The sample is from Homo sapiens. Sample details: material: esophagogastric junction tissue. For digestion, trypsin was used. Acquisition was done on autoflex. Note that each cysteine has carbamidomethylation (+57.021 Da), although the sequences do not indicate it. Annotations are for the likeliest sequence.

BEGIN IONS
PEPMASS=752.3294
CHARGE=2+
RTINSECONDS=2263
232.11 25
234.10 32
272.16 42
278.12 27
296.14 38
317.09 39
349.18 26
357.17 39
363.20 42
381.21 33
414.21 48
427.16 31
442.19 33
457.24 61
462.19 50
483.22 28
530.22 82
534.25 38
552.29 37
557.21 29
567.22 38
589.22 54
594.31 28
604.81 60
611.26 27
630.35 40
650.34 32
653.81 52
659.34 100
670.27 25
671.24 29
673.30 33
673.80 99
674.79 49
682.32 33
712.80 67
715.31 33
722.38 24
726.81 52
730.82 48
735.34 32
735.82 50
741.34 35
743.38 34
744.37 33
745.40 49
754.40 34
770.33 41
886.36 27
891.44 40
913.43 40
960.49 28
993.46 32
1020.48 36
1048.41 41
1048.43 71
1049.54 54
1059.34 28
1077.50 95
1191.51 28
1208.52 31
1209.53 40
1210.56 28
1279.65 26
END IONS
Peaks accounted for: 457.24 y3 +FYK, 735.34 y5 +YD, 1077.50 y8 +ENV, 1208.52 y9 +M, 673.30 y10 2+ +H, 296.14 b3 +GTH, 670.27 b6 +MEN, 1191.51 y9-NH3, 715.31 y11-NH3 2+, 278.12 b3-H2O
Candidate: GTHMENVYDFYK
Certainty: 0.99
Formula: C68H94N16O21S
Precursor error: -3.8 ppm
Intensity explained: 15%
Backbone bonds with an ion: 6 of 11
Organism: Homo sapiens
Observed mass: 1502.644 Da
Order not fixed by the main ion series: G1-T2, E5-N6, Y8-D9, F10-K12